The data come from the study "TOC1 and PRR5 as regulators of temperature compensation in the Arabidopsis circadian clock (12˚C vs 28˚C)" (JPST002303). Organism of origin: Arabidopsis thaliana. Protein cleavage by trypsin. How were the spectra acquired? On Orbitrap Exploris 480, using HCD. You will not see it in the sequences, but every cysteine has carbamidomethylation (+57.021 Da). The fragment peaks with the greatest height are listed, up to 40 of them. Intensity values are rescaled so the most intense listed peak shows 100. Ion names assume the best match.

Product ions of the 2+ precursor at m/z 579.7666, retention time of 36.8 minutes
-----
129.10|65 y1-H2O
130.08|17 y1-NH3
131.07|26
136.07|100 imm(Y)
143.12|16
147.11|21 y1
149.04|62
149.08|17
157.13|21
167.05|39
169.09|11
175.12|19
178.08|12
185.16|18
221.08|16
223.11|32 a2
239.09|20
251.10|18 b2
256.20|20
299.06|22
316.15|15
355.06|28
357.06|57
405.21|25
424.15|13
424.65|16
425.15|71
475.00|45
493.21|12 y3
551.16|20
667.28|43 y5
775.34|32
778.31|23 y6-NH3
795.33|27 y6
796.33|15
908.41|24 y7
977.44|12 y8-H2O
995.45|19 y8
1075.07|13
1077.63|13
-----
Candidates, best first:
  YSLQSSCWK: 0.99
Modified residues: only the fixed ones | Intensity explained: 38% | Backbone bonds with an ion: 6 of 8 | Precursor neutral mass: 1157.519 Da